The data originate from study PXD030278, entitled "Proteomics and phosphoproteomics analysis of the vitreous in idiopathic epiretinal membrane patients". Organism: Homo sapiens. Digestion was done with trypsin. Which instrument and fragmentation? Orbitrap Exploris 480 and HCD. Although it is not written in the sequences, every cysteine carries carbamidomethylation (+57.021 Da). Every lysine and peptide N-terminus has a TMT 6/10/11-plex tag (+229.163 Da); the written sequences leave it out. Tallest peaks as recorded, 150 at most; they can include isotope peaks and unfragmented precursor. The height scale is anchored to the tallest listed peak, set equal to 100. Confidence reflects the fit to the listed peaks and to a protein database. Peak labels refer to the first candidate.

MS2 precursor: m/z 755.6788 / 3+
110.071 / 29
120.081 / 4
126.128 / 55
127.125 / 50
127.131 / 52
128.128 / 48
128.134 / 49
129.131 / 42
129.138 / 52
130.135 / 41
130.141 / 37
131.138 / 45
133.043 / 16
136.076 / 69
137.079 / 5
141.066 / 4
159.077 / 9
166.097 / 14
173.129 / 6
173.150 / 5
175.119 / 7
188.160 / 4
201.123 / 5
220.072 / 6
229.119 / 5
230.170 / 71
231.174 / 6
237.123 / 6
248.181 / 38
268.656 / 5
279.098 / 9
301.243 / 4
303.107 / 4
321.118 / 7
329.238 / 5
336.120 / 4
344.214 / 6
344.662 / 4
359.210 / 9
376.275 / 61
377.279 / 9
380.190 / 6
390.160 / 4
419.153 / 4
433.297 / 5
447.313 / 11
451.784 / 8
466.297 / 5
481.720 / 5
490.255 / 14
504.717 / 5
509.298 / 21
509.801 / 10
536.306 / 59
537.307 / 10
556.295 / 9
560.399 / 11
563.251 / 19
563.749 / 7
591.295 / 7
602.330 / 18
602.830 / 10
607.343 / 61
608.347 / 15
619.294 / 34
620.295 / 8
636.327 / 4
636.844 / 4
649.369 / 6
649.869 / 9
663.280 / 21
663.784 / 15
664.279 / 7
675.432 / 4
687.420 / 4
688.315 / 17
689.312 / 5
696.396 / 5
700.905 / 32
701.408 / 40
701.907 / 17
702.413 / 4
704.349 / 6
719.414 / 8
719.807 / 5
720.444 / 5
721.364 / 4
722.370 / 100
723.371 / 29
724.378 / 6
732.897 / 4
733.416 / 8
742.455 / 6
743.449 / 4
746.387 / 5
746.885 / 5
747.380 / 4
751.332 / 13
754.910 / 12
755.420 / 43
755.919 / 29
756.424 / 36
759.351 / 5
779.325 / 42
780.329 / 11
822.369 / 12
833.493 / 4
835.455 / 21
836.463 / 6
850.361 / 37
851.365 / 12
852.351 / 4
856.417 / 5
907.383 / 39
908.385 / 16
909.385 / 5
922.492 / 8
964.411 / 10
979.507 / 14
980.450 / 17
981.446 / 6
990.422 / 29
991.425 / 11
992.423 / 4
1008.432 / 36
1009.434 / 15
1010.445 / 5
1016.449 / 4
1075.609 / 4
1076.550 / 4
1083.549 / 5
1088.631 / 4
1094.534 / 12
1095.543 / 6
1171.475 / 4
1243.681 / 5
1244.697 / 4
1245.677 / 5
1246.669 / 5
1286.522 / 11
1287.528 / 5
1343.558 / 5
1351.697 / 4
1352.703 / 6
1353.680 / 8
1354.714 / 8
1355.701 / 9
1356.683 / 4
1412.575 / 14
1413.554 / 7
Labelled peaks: [(126.128, "reporter ion"), (127.125, "reporter ion"), (127.131, "reporter ion"), (128.128, "reporter ion"), (128.134, "reporter ion"), (129.131, "reporter ion"), (129.138, "reporter ion"), (130.135, "reporter ion"), (130.141, "reporter ion"), (131.138, "reporter ion"), (133.043, "imm. C(cam)"), (136.076, "imm. Y"), (137.079, "imm. Y isotope"), (141.066, "internal GT-H2O"), (159.077, "internal GT"), (173.129, "internal SI-CO"), (201.123, "internal SI"), (229.119, "internal ID"), (230.170, "cleaved tag"), (231.174, "cleaved tag isotope"), (268.656, "y2++"), (279.098, "internal YD"), (336.120, "internal YDG"), (359.210, "b1"), (376.275, "y1"), (377.279, "y1 isotope"), (490.255, "b2"), (536.306, "y2"), (537.307, "y2 isotope"), (591.295, "a3"), (607.343, "y3"), (608.347, "y3 isotope"), (619.294, "b3"), (620.295, "b3 isotope"), (722.370, "y4"), (723.371, "y4 isotope"), (724.378, "y4 2nd isotope"), (751.332, "a4"), (779.325, "b4"), (780.329, "b4 isotope"), (822.369, "a5"), (835.455, "y5"), (836.463, "y5 isotope"), (850.361, "b5"), (851.365, "b5 isotope"), (907.383, "b6"), (908.385, "b6 isotope"), (909.385, "b6 2nd isotope"), (922.492, "y6"), (979.507, "y7"), (990.422, "b7-H2O"), (991.425, "b7-H2O isotope"), (992.423, "b7-H2O 2nd isotope"), (1008.432, "b7"), (1009.434, "b7 isotope"), (1010.445, "b7 2nd isotope"), (1094.534, "y8"), (1095.543, "y8 isotope"), (1286.522, "b9"), (1287.528, "b9 isotope"), (1412.575, "b11-H2O")]
Leading candidate: EMECAGTYDGSIDACK, probability 0.99
Calculated monoisotopic mass: 2264.0165 Da | Mass error: -0.9 ppm | Bonds covered: 15 of 15